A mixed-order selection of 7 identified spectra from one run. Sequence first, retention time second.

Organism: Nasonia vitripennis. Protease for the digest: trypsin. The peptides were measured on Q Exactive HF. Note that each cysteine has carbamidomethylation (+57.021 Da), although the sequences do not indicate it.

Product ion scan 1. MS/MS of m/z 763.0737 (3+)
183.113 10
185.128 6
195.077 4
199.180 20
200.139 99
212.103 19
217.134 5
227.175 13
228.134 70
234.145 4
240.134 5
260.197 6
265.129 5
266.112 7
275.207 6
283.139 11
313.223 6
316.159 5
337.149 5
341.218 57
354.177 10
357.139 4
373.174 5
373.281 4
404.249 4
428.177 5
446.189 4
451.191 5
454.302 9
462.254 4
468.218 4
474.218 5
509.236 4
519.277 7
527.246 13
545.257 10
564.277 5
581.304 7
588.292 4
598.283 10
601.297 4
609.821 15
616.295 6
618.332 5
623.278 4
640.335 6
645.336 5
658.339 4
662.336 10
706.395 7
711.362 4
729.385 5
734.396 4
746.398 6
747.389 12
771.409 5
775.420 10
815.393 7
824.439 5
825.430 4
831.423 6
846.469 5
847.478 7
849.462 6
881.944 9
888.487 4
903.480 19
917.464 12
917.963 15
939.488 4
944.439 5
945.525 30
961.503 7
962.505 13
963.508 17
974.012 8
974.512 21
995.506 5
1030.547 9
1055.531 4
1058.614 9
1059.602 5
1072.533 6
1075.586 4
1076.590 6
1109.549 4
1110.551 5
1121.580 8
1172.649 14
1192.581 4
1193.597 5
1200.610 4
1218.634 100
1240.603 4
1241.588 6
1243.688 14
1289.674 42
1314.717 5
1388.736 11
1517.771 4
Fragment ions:
ion	m/z
y2 +KK	275.21
y3 +E	404.25
y4 +D	519.28
y6 +EV	747.39
y8 +GV	903.48
y9 +A	974.51
y10 +F	1121.58
y11 +P	1218.63
y11^2+	609.82
y12 +A	1289.67
y12^2+	645.34
y13 +V	1388.74
y14 +E	1517.77
y16^2+ +GS	831.42
y17^2+ +T	881.94
y18^2+ +A	917.46
y19^2+ +I	974.01
y20^2+ +L	1030.55
b2 +NI	228.13
b3 +L	341.22
b4 +I	454.30
y6-H2O	729.39
a2	200.14
a3	313.22
IA internal	185.13
IL-CO internal	199.18
IL internal	227.18
DEK internal	373.17
PFAGVE internal	601.30
y18^2+ 13C	917.96
Assignment: NILIATGSEVAPFAGVEVDEKK
Est. probability: 90%
Probable co-eluting peptide: NPAANLGLIAEEVSK (2+), giving b2 212.10, y2 234.15, b3 283.14, b4 354.18, y4 462.25, b5 468.22, b6 581.30, y6 662.34, y7 775.42, y9 945.53, y10 1058.61, y11 1172.65, y12 1243.69, y13 1314.72
RT: 75.0 min

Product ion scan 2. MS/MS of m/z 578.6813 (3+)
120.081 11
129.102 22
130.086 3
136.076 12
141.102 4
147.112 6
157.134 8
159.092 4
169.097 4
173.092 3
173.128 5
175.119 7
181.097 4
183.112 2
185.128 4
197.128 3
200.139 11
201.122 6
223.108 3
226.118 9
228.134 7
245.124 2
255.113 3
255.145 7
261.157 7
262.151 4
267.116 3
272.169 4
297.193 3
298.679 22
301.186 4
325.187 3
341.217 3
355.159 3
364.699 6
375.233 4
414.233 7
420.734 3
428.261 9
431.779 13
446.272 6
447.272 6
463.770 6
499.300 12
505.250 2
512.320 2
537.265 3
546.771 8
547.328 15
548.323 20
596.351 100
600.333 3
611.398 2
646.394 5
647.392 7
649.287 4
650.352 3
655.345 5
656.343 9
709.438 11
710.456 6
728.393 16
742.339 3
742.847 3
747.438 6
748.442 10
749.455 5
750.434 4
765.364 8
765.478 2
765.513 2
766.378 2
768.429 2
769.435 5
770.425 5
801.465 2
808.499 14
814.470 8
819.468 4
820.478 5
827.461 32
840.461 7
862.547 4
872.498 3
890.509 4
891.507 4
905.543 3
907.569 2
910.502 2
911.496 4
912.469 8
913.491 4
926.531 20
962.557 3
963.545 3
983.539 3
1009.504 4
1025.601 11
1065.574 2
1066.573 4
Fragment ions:
ion	m/z
y1 +R	175.12
y2 +P	272.17
y4 +GV	428.26
y5 +A	499.30
y6 +P	596.35
y6^2+	298.68
y7 +I	709.44
y8 +V	808.50
y9 +V	907.57
b6	600.33
b7 +Q	728.39
b7^2+	364.70
b8 +V	827.46
b8^2+	414.23
b9 +V	926.53
b9^2+	463.77
b10 +V	1025.60
y2-NH3	255.15
PA-CO internal	141.10
PA internal	169.10
SL-CO internal	173.13
SL-H2O internal	183.11
VP internal	197.13
VQ-CO internal	200.14
SL internal	201.12
PAG internal	226.12
VQ internal	228.13
PAGV internal	325.19
Assignment: DSLKGVQVVVIPAGVPR
Est. probability: 99%
RT: 68.0 min

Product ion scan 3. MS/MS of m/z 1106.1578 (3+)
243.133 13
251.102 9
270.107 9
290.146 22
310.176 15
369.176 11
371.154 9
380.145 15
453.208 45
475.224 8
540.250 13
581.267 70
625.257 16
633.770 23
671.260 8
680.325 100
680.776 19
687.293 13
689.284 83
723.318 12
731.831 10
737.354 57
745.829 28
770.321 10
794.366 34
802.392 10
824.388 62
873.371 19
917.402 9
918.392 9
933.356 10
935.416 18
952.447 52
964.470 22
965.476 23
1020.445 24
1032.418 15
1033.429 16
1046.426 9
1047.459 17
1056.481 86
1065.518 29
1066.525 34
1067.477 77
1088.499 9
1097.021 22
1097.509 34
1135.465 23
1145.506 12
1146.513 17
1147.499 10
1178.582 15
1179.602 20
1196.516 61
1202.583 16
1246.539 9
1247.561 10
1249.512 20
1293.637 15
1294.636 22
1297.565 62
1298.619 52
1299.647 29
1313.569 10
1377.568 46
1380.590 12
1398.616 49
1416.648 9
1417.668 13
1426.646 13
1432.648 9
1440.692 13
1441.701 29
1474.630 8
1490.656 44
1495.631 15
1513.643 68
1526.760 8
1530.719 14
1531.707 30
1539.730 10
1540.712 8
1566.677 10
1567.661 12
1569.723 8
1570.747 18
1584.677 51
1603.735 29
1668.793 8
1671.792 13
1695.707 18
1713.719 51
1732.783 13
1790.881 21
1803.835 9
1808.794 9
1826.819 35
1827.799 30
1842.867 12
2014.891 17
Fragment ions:
ion	m/z
y2 +DR	290.15
y3 +Y	453.21
y4 +Q	581.27
y6 +GV	737.35
y7 +S	824.39
y8 +Q	952.45
y9 +D	1067.48
y10 +E	1196.52
y11 +T	1297.57
y12 +T	1398.62
y13 +D	1513.64
y14 +A	1584.68
y15 +E	1713.72
y16 +I	1826.82
b6	687.29
b7 +W	873.37
b8 +F	1020.45
b9 +D	1135.47
b10 +N	1249.51
b10^2+	625.26
b11 +Q	1377.57
b11^2+	689.28
b12 +I	1490.66
b12^2+	745.83
b13 +I	1603.74
b14 +E	1732.78
b15 +A	1803.84
y8-NH3	935.42
y12-H2O	1380.59
y13-H2O	1495.63
y14-H2O	1566.68
y14-NH3	1567.66
y15-H2O	1695.71
y16-H2O	1808.79
b11-CH4SO	1313.57
b11-NH3^2+	680.78
b12-CH4SO	1426.65
b13-CH4SO	1539.73
IE internal	243.13
Assignment: MTVAHM[+15.9949]WFDNQIIEADTTEDQSGVQYDR
Est. probability: 90%
Other candidates: M[+15.9949]TVAHMWFDNQIIEADTTEDQSGVQYDR (5%)
Same sequence; the site is what is uncertain.
RT: 74.4 min

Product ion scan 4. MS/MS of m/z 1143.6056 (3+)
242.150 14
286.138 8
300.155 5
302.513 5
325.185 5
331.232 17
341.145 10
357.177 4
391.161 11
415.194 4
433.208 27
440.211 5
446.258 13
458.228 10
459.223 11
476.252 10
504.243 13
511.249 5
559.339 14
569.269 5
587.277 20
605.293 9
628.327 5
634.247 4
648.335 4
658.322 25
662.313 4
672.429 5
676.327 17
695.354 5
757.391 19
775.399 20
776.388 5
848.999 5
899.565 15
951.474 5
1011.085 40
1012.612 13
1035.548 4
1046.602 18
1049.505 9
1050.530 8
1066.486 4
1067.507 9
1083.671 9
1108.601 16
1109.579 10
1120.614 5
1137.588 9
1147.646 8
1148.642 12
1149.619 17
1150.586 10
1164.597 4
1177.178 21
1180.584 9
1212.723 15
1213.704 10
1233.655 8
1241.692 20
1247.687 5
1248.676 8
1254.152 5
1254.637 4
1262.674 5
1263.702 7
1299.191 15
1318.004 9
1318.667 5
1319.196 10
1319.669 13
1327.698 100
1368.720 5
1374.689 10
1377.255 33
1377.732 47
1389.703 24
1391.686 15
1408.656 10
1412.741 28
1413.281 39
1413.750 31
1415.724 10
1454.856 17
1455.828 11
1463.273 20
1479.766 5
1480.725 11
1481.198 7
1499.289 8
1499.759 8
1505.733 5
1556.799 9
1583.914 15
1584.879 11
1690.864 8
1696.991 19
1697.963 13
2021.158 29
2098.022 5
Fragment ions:
ion	m/z
y3 +AIK	331.23
y4 +D	446.26
y5 +L	559.34
y6 +I	672.43
y8 +NL	899.57
y10 +AL	1083.67
y11 +E	1212.72
y13 +NK	1454.86
y14 +E	1583.91
y15 +L	1696.99
y15^2+	849.00
y18 +PNI	2021.16
y18^2+	1011.09
y19^2+ +A	1046.60
y21^2+ +GF	1148.64
y22^2+ +G	1177.18
y23^2+ +E	1241.69
y24^2+ +D	1299.19
y25^2+ +G	1327.70
y26^2+ +V	1377.26
y27^2+ +A	1412.74
y28^2+ +T	1463.27
b4	433.21
b5 +A	504.24
b6 +T	605.29
b7 +A	676.33
b8 +V	775.40
b15	1408.66
y25-NH3^2+	1319.20
y26-NH3^2+	1368.72
b4-H2O	415.19
b6-H2O	587.28
b7-H2O	658.32
b8-H2O	757.39
a5	476.25
a7	648.34
prec-H2O^3+	1137.59
GLD internal	286.14
LDA internal	300.16
PNI internal	325.19
LEN internal	357.18
EGGF internal	391.16
Assignment: FGLDATAVGDEGGFAPNILENKEALNLILDAIK
Est. probability: 99%
RT: 91.4 min

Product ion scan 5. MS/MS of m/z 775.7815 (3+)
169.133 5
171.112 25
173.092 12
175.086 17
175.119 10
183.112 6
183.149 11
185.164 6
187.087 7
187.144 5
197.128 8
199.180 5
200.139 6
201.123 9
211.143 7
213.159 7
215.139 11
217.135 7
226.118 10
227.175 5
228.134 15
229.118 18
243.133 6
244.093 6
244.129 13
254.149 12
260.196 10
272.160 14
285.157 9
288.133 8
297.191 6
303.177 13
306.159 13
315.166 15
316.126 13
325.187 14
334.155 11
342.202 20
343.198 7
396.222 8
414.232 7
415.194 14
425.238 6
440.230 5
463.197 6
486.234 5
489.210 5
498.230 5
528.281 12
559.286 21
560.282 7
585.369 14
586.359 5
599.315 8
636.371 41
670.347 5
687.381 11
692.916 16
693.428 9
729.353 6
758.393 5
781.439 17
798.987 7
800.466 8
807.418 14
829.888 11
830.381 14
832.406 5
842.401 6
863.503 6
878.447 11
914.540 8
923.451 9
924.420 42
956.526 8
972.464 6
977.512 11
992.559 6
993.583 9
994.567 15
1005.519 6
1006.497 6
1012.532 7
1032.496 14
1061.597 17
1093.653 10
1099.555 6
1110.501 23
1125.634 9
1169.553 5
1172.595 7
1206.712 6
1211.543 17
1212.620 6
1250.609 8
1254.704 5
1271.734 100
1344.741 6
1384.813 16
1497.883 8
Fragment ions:
ion	m/z
y2 +LK	260.20
y5 +PVE	585.37
y8 +NSK	914.54
y9 +F	1061.60
y11 +PI	1271.73
y11^2+	636.37
y12 +L	1384.81
y12^2+	692.92
y13 +L	1497.88
y14^2+ +V	798.99
y15^2+ +E	863.50
b2 +VA	171.11
b3 +T	272.16
b4 +A	343.20
b5 +A	414.23
b7 +WE	729.35
y11-NH3	1254.70
b3-H2O	254.15
b4-H2O	325.19
b5-H2O	396.22
ATA-H2O internal	226.12
ATA internal	244.13
ATAA internal	315.17
EVL internal	342.20
WEV internal	415.19
AWEV internal	486.23
WEVL internal	528.28
PIFNS internal	559.29
PIFNSK internal	687.38
Assignment: VATAAWEVLLPIFNSKPVELK
Est. probability: 99%
RT: 86.4 min

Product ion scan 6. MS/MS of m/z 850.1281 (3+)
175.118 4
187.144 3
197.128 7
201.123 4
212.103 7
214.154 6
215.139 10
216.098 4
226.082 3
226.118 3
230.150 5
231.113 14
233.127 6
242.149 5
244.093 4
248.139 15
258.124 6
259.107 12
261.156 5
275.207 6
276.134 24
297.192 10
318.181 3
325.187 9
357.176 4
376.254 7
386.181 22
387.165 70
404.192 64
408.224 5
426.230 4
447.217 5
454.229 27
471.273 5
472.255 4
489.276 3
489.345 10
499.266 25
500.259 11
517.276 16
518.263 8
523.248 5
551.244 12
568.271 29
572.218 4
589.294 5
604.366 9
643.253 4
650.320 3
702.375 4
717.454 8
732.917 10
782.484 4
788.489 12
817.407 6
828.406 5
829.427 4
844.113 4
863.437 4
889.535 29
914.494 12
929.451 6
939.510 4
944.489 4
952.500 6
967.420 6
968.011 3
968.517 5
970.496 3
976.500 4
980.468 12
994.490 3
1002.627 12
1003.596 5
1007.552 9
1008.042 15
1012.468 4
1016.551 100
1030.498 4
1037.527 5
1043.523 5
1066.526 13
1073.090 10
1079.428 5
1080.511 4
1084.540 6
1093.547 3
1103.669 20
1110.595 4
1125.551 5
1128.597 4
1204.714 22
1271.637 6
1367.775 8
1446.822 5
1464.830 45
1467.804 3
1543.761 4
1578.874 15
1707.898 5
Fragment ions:
ion	m/z
y2 +KK	275.21
y3 +T	376.25
y5 +DL	604.37
y6 +L	717.45
y7 +A	788.49
y8 +T	889.54
y9 +L	1002.63
y10 +T	1103.67
y11 +T	1204.71
y12 +Y	1367.78
y13 +P	1464.83
y13^2+	732.92
y14 +N	1578.87
y15 +E	1707.90
y17^2+ +GL	939.51
y19^2+ +PG	1016.55
y20^2+ +I	1073.09
b2 +QF	276.13
b3 +Q	404.19
b4 +I	517.28
b9	970.50
b10 +N	1084.54
y13-H2O	1446.82
y19-H2O^2+	1007.55
y19-NH3^2+	1008.04
y21-NH3^2+	1128.60
b2-H2O	258.12
b2-NH3	259.11
b3-H2O	386.18
b3-NH3	387.17
b4-H2O	499.27
b10-H2O	1066.53
a2	248.14
prec-H2O^3+	844.11
TL-CO internal	187.14
TL-H2O internal	197.13
NP internal	212.10
QI-CO internal	214.15
TL internal	215.14
EN-CO internal	216.10
EN-H2O internal	226.08
TK internal	230.15
QI internal	242.15
EN internal	244.09
IPGG internal	325.19
LEN internal	357.18
LENP internal	454.23
PGGLEN internal	568.27
Assignment: QFQIPGGLENPYTTLTALDLTKK
Est. probability: 99%
RT: 83.0 min

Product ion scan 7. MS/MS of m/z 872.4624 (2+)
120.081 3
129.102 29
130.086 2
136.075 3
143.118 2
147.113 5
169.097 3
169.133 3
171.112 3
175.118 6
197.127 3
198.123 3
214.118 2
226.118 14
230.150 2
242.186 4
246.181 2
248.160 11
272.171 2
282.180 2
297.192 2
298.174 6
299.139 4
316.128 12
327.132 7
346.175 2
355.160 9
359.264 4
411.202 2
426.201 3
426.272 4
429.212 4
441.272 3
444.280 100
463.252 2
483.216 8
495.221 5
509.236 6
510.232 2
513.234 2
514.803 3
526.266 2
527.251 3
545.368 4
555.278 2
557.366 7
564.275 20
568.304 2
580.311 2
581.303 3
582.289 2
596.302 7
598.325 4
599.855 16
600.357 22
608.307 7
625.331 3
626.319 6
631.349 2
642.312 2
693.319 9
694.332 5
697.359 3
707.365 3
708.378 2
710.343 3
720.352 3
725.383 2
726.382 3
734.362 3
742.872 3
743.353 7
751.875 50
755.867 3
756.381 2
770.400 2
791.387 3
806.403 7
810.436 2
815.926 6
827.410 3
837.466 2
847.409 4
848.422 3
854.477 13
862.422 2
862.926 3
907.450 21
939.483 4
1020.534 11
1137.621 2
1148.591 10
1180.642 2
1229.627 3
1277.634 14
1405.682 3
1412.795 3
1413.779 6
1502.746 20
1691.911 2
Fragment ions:
ion	m/z
y1 +R	175.12
y4 +PYE	564.28
y5 +E	693.32
y6 +L	806.40
y7 +T	907.45
y8 +I	1020.53
y9 +Q	1148.59
y10 +E	1277.63
y11 +Q	1405.68
y12 +P	1502.75
y12^2+	751.88
y13^2+ +K	815.93
b2 +LK	242.19
y12-H2O^2+	742.87
b6-NH3	707.37
PQE internal	355.16
PQEQ internal	483.22
PQEQI internal	596.30
immonium Y	136.08
Assignment: LKPQEQITLEPYER
Est. probability: 90%
RT: 46.5 min